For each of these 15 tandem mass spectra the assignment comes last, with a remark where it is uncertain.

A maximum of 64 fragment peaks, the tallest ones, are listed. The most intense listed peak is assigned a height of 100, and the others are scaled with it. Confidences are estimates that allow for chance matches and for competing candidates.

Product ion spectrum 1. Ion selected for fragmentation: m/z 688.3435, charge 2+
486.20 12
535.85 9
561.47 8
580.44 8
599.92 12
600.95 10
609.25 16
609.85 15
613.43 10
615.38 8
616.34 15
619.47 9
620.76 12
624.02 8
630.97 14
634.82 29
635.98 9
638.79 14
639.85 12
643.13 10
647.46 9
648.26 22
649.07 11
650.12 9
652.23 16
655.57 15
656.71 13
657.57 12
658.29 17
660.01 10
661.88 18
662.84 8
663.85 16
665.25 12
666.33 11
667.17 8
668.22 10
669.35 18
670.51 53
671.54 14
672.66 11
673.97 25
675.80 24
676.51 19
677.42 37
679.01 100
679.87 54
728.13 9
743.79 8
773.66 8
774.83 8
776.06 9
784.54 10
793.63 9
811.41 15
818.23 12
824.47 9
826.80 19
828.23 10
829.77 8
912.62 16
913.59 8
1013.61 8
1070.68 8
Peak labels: 561.47 y(5), 648.26 y(6), 649.07 y(6) isotope, 660.01 y(12)++, 679.01 parent-H2O++, 811.41 y(7), 912.62 y(8), 913.59 y(8) isotope, 1013.61 y(9), 1070.68 y(10)
Proposed peptides:
- GTFGTTYSATNKK, 0.99
Modified residues: none | Explained intensity: 21%

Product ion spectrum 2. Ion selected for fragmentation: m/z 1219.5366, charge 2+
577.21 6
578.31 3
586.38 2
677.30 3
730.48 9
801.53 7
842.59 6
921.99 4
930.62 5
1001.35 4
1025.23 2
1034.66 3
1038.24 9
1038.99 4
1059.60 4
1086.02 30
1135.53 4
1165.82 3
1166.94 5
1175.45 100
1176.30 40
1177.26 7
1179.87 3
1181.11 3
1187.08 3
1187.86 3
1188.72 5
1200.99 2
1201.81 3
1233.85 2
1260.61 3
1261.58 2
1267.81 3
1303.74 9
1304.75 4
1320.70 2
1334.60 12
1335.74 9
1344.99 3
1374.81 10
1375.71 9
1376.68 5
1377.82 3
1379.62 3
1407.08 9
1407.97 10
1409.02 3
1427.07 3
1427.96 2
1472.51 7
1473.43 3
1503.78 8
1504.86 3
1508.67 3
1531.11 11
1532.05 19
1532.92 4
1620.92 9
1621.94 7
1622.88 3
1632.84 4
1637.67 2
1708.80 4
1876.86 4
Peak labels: 586.38 y(6), 677.30 b(6), 730.48 y(8), 801.53 y(9), 930.62 y(10), 1059.60 y(11), 1135.53 b(10), 1188.72 y(12), 1303.74 y(13), 1304.75 y(13) isotope, 1374.81 y(14), 1375.71 y(14) isotope, 1379.62 b(12), 1503.78 y(15), 1504.86 y(15) isotope, 1508.67 b(13), 1632.84 y(16), 1637.67 b(14), 1708.80 b(15), 1876.86 y(18)
Proposed peptides:
- VDAYLDEEEADEEEAGSGLAGLR, 0.90
Modified residues: none | Explained intensity: 21%

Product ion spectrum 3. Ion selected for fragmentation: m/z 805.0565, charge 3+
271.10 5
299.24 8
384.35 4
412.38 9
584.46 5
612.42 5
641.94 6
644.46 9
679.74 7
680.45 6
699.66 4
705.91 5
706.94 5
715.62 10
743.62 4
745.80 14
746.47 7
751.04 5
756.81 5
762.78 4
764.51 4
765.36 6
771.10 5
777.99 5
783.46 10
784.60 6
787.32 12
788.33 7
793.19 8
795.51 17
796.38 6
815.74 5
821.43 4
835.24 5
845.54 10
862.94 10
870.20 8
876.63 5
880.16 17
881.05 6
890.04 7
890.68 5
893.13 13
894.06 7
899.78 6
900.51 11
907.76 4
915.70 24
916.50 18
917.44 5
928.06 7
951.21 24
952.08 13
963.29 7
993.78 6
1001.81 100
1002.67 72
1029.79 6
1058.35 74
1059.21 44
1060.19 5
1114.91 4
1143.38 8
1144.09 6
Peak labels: 299.24 b(4), 412.38 b(5), 584.46 b(7), 641.94 b(14)++, 644.46 y(10)++, 715.62 y(12)++, 751.04 y(13)++, 771.10 b(16)++, 815.74 y(14)++, 835.24 b(17)++, 880.16 y(15)++, 915.70 y(16)++, 951.21 y(17)++, 963.29 b(19)++, 1001.81 y(18)++, 1058.35 y(19)++, 1114.91 y(20)++, 1143.38 y(21)++
Proposed peptides:
- GAGLITAAEEAAAREEQQQQGER, 0.99
Modified residues: none | Explained intensity: 43%

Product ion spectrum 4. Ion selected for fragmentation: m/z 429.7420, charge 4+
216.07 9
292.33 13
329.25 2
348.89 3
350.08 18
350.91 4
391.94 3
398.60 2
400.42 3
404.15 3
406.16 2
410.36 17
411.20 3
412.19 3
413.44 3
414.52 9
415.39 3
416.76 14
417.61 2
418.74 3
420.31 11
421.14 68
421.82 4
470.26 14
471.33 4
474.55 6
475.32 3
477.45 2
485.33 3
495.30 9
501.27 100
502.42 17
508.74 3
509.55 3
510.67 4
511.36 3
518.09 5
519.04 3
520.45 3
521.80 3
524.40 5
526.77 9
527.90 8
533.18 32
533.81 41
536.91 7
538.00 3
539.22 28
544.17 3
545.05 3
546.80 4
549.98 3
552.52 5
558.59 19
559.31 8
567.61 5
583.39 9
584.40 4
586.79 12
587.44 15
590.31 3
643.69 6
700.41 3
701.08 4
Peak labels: 216.07 b(2), 292.33 y(4)++, 470.26 y(3), 471.33 y(3) isotope, 501.27 y(13)+++, 539.22 y(14)+++, 558.59 b(11)-H2O++, 583.39 y(4), 584.40 y(4) isotope, 586.79 y(10)++
Proposed peptides:
- TNTNLPKPPGILWHK, 0.99
Modified residues: none | Explained intensity: 34%

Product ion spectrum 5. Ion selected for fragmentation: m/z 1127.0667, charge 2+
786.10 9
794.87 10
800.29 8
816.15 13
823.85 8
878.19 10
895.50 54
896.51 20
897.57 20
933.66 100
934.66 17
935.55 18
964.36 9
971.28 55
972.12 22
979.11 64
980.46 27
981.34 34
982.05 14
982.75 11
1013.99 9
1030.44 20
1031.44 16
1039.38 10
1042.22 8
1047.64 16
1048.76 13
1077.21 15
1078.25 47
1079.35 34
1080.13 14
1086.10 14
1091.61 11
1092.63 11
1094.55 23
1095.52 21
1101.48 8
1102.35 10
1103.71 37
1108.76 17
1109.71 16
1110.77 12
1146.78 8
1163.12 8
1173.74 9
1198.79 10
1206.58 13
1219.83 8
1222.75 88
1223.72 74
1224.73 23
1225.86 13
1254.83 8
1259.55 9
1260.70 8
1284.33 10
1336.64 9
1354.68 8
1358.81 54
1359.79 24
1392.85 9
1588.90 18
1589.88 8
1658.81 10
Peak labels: 895.50 y(6), 896.51 y(6) isotope, 1047.64 b(10), 1048.76 b(10) isotope, 1146.78 b(11), 1206.58 y(9), 1358.81 b(13), 1359.79 b(13) isotope, 1658.81 y(13)
Proposed peptides:
- GAVPNRPILEVPDWENQYR, 0.90
Modified residues: none | Explained intensity: 16%

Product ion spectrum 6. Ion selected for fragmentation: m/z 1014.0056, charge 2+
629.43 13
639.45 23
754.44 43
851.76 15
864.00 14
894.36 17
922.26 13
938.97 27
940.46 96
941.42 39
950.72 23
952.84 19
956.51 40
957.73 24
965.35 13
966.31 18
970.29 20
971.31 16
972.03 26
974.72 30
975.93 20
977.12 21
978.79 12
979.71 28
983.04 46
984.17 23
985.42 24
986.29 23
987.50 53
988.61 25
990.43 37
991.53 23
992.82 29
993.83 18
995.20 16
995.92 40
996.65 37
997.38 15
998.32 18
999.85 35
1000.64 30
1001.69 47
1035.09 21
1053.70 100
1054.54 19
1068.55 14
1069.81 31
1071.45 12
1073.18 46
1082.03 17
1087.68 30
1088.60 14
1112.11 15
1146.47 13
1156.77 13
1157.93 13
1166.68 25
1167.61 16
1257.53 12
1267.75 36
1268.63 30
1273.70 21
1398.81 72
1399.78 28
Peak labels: 629.43 b(6), 639.45 y(5), 754.44 y(6), 940.46 y(7), 941.42 y(7) isotope, 956.51 b(9)-H2O, 978.79 y(16)++, 1053.70 y(8), 1054.54 y(8) isotope, 1087.68 b(10), 1088.60 b(10) isotope, 1166.68 y(9), 1167.61 y(9) isotope, 1267.75 y(10), 1268.63 y(10) isotope, 1273.70 b(11), 1398.81 y(11), 1399.78 y(11) isotope
Proposed peptides:
- AASWNVMTLIWDSTYLR, 0.90
Modified residues: none | Explained intensity: 38%

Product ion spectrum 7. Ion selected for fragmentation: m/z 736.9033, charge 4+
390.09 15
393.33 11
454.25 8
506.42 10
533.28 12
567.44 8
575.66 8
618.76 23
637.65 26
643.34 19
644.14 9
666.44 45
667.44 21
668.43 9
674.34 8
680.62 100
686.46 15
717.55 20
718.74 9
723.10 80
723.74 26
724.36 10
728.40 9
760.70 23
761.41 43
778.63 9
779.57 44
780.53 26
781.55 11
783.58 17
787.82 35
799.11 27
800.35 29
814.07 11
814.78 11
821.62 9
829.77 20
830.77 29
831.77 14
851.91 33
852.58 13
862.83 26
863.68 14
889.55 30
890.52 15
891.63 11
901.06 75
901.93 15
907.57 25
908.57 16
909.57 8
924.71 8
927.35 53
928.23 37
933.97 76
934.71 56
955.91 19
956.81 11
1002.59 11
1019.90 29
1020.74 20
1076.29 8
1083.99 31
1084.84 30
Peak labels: 393.33 y(3), 506.42 y(4), 666.44 y(5), 667.44 y(5) isotope, 723.10 b(20)+++ or y(19)+++, 778.63 b(7), 779.57 y(6), 780.53 y(6) isotope, 851.91 b(23)+++, 862.83 b(16)++, 889.55 y(7)-H2O, 890.52 y(7)-H2O isotope, 907.57 y(7), 908.57 y(7) isotope, 927.35 b(17)++, 955.91 b(18)++, 1019.90 b(19)++, 1083.99 b(20)++ or y(19)++
Proposed peptides:
- KDKPVPLPLPHPLYGAEGQQIC[Carbamidomethyl]LFVK, 0.90
Modified residues: carbamidomethylation on C22 | Explained intensity: 34%

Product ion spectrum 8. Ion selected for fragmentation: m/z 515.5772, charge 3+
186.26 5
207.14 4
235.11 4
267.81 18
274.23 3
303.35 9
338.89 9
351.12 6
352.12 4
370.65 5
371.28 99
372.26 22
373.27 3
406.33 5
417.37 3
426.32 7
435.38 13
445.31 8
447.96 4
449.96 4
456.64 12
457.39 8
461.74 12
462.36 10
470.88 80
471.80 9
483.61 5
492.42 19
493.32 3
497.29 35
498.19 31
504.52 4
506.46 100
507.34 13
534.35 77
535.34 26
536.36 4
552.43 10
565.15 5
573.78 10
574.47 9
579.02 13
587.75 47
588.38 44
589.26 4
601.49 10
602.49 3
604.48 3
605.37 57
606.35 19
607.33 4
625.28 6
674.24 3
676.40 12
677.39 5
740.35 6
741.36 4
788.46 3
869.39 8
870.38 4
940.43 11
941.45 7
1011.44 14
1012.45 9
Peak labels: 186.26 y(3)++, 267.81 y(4)++, 274.23 y(2), 303.35 y(5)++, 338.89 y(6)++, 370.65 b(6)++, 371.28 y(3), 372.26 y(3) isotope, 426.32 b(7)-H2O++, 435.38 b(7)++, 461.74 b(8)-H2O++, 470.88 b(8)++, 506.46 b(9)++, 534.35 y(4), 535.34 y(4) isotope, 579.02 b(10)-H2O++, 587.75 b(10)++, 605.37 y(5), 606.35 y(5) isotope, 625.28 b(5), 676.40 y(6), 677.39 y(6) isotope, 740.35 b(6), 788.46 y(7)-NH3, 869.39 b(7), 870.38 b(7) isotope, 940.43 b(8), 941.45 b(8) isotope, 1011.44 b(9), 1012.45 b(9) isotope
Proposed peptides:
- GPHFWDEAAYPVR, 0.99
Modified residues: none | Explained intensity: 69%

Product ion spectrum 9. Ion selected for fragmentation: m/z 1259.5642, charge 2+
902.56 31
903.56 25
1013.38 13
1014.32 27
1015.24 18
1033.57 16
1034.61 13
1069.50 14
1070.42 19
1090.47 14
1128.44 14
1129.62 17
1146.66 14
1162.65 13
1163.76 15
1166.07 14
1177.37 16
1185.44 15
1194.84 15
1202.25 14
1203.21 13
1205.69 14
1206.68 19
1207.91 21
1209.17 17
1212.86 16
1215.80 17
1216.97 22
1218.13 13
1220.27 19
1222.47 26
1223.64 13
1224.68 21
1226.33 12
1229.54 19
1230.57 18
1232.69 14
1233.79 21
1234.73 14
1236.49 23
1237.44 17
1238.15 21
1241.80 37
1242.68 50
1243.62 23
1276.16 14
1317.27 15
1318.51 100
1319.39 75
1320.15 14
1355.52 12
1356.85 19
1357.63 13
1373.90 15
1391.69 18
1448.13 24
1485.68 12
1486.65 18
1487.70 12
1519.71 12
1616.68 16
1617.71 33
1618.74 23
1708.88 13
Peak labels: 902.56 y(8), 1033.57 y(9), 1034.61 y(9) isotope, 1162.65 y(10), 1224.68 b(10)-NH3, 1241.80 b(10), 1356.85 b(11), 1485.68 b(12), 1616.68 b(13)
Proposed peptides:
- DIEQYYSTQIDEMPM[Oxidation]NVAELI, 0.90
Modified residues: oxidation on M15 | Explained intensity: 14%

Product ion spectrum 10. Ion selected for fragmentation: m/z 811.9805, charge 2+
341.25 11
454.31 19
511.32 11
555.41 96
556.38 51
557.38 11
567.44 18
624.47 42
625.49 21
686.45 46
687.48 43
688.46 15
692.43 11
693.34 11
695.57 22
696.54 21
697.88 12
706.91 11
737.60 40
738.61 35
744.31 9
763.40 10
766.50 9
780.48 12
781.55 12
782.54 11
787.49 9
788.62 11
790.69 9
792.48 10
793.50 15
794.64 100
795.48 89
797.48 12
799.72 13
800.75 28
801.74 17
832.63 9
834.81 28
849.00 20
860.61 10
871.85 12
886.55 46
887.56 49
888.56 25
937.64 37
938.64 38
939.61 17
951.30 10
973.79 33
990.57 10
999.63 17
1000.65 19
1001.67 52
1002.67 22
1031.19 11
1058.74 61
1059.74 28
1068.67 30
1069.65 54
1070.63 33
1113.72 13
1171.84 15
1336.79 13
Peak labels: 511.32 b(6), 555.41 y(5), 624.47 b(7), 625.49 b(7) isotope, 686.45 y(6), 737.60 b(8), 797.48 y(7)-H2O, 886.55 y(8), 937.64 b(10), 999.63 y(9), 1068.67 b(11)
Proposed peptides:
- LAAALALLAEMPAVLR, 0.90
Modified residues: none | Explained intensity: 24%

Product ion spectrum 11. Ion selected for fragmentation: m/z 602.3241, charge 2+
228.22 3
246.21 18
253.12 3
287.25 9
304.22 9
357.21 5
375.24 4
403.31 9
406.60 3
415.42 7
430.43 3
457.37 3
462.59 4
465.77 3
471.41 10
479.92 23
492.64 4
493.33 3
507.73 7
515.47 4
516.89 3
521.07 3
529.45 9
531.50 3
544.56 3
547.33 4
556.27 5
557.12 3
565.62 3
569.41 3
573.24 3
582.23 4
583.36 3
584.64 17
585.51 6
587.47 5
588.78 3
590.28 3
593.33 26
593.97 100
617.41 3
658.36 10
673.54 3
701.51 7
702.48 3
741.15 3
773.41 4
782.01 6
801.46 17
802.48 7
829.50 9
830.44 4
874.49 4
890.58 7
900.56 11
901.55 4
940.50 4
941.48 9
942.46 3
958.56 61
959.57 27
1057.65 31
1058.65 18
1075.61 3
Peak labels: 228.22 y(2)-H2O, 246.21 y(2), 287.25 b(2)-NH3, 304.22 b(2), 357.21 y(3)-H2O, 403.31 b(3), 479.92 b(8)++, 569.41 b(5)-H2O, 587.47 b(5), 593.33 parent-H2O++, 617.41 y(5), 701.51 b(6), 702.48 b(6) isotope, 801.46 y(7), 802.48 y(7) isotope, 829.50 b(7), 830.44 b(7) isotope, 900.56 y(8), 901.55 y(8) isotope, 940.50 b(8)-H2O, 941.48 b(8)-NH3, 942.46 b(8)-NH3 isotope, 958.56 b(8), 959.57 b(8) isotope, 1057.65 b(9), 1058.65 b(9) isotope
Proposed peptides:
- FRVPSNQEVK, 0.99
Modified residues: none | Explained intensity: 54%

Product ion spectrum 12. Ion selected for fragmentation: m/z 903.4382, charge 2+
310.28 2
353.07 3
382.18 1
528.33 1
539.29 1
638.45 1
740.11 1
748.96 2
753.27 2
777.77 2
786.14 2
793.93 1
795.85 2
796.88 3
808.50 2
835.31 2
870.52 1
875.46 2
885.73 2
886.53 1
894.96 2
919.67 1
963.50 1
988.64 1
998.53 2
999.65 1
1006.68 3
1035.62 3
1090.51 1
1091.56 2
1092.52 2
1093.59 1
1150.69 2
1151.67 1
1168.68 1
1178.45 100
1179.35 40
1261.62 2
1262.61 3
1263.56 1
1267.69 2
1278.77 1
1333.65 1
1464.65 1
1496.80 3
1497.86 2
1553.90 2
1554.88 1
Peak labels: 310.28 y(2), 539.29 y(4), 748.96 b(13)++, 777.77 y(13)++, 808.50 y(7), 835.31 y(14)++, 870.52 b(7), 998.53 b(8), 999.65 b(8) isotope, 1035.62 y(9), 1168.68 b(10), 1267.69 b(11), 1496.80 b(13), 1497.86 b(13) isotope
Proposed peptides:
- HDFQKDVQGLVNDYK, 0.90
Modified residues: none | Explained intensity: 12%

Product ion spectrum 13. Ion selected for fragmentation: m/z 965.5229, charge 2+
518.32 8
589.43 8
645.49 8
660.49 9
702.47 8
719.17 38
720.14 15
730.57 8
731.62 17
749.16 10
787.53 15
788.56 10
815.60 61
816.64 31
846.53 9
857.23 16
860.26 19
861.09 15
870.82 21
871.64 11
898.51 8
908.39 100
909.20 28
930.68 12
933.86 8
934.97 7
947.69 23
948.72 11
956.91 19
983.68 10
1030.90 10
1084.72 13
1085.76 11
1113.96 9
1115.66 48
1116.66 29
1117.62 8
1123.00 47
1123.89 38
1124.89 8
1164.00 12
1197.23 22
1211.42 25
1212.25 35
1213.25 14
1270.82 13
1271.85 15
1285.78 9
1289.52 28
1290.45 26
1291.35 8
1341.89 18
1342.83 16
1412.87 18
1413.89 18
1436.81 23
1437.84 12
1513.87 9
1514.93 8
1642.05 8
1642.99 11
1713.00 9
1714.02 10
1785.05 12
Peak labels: 518.32 y(5), 589.43 y(6), 645.49 b(5), 660.49 y(7), 702.47 b(6), 787.53 a(7), 815.60 b(7), 816.64 b(7) isotope, 846.53 y(8), 857.23 b(16)++, 908.39 y(17)++, 947.69 y(9), 948.72 y(9) isotope, 956.91 parent-H2O++, 983.68 b(9), 1084.72 b(10), 1085.76 b(10) isotope, 1115.66 y(11), 1116.66 y(11) isotope, 1270.82 b(11), 1285.78 y(13), 1341.89 b(12), 1342.83 b(12) isotope, 1412.87 b(13), 1413.89 b(13) isotope, 1513.87 b(14), 1514.93 b(14) isotope, 1642.05 b(15) or y(16)-NH3, 1713.00 b(16), 1714.02 b(16) isotope
Proposed peptides:
- DRLIFGLPATWAATQAAK, 0.99
Modified residues: none | Explained intensity: 49%

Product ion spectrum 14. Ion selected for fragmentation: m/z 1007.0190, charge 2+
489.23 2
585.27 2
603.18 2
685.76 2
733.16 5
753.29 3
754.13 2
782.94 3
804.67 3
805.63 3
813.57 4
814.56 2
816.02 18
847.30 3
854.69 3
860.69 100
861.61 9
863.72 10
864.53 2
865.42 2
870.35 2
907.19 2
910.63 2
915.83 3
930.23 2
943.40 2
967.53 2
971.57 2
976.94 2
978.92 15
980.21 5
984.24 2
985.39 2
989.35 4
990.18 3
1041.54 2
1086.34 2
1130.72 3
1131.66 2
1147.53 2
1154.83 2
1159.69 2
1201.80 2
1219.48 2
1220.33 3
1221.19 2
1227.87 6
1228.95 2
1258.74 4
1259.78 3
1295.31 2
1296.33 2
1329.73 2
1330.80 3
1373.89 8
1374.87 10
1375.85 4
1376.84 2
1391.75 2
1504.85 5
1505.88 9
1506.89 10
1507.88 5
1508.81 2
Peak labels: 585.27 a(5), 863.72 y(19)++, 1130.72 y(12), 1131.66 y(12) isotope, 1201.80 y(13), 1258.74 y(14), 1259.78 y(14) isotope, 1329.73 y(15)
Proposed peptides:
- WTPDLAAGATQQVVAGTAGAK, 0.80
- something else, 0.20

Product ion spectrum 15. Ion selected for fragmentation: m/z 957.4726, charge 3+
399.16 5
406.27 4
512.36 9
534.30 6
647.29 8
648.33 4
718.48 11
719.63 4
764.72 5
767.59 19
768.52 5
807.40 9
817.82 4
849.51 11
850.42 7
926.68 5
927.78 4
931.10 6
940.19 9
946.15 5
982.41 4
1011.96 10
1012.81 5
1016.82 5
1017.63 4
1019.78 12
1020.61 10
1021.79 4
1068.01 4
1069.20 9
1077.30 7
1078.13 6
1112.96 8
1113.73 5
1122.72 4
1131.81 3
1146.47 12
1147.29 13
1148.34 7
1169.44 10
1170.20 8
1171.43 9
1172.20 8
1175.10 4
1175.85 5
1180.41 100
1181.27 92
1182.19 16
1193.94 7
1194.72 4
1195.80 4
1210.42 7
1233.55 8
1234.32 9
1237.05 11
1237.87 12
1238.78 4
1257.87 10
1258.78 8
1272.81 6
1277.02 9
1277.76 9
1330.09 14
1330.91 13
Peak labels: 399.16 b(4), 406.27 y(4), 512.36 b(5), 534.30 y(5), 647.29 y(6), 648.33 y(6) isotope, 718.48 y(7), 719.63 y(7) isotope, 849.51 y(8), 850.42 y(8) isotope, 926.68 b(17)++, 1011.96 b(19)++, 1016.82 y(19)++, 1077.30 b(20)++, 1112.96 b(21)++, 1131.81 y(21)++, 1169.44 b(22)++, 1180.41 y(22)++, 1233.55 b(23)++, 1237.05 y(23)++, 1277.02 b(24)++, 1330.09 y(25)++
Proposed peptides:
- VLDALPTEAHPM[Oxidation]TQLSMGIMALQSGSR, 0.75
- VLDALPTEAHPMTQLSM[Oxidation]GIMALQSGSR, 0.25

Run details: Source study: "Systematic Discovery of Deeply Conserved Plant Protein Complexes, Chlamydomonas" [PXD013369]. Source species: Chlamydomonas reinhardtii. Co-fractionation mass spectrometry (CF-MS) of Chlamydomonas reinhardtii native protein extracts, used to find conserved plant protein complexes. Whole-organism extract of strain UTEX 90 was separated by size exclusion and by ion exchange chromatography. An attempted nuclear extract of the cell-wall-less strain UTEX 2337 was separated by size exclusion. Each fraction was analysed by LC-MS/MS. Digestion enzyme: trypsin. MS2 resolution: low (0.5 m/z tolerance).